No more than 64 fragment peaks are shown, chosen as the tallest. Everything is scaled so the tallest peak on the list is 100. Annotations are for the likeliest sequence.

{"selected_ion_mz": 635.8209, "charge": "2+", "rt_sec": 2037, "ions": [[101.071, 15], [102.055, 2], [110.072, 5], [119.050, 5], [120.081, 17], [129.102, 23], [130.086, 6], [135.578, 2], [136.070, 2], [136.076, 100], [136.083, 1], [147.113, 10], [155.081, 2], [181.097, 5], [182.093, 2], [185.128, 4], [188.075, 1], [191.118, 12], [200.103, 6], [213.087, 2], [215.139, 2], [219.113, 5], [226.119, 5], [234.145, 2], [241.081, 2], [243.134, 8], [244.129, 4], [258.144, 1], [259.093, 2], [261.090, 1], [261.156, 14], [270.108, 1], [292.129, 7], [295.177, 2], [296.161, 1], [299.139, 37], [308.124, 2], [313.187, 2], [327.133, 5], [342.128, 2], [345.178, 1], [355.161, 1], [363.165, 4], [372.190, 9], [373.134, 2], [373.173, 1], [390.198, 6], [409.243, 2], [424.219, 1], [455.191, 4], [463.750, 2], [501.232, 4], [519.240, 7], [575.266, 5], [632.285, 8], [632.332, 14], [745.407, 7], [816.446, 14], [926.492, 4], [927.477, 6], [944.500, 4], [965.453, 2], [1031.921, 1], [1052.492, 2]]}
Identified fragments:
147.113 → y1
261.156 → y2
390.198 → y3
519.240 → y4
745.407 → y6
816.446 → y7
944.500 → y8
327.133 → b2
455.191 → b3
129.102 → y1-H2O
130.086 → y1-NH3
244.129 → y2-NH3
372.190 → y3-H2O
373.173 → y3-NH3
501.232 → y4-H2O
926.492 → y8-H2O
927.477 → y8-NH3
463.750 → y8-H2O 2+
299.139 → a2
185.128 → internal AI
200.103 → internal QA
215.139 → internal LE-CO
241.081 → internal EE-H2O
243.134 → internal LE
259.093 → internal EE
292.129 → internal YQ
313.187 → internal QAI
373.134 → internal EEN
101.071 → Imm-Q
102.055 → Imm-E
136.076 → Imm-Y
Best match: YYQAILEENK [0.99]
Mods: none; Elemental formula: C58H87N13O19; Calculated monoisotopic mass: 1269.6241 Da; Backbone bonds with an ion: 7 of 9; Protein: Tubulin--tyrosine ligase-like protein 12 (Ttll12, Q3UDE2); Protein positions: 273-282; Taxon: Mus musculus; Observed mass: 1269.627 Da
Probable second peptide in the scan: AFSGYLGPDESK/2 at m/z 635.80, with b2 219.113, y2 234.145, b4 363.165, y5 575.266, y6 632.285, y9 965.453, y10 1052.492

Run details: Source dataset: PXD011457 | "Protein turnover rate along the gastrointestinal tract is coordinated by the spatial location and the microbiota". Biological source: Mus musculus. Experimental condition: fraction: SAX fraction pH 3. Peptides were produced with trypsin as the protease. Fragmented by HCD.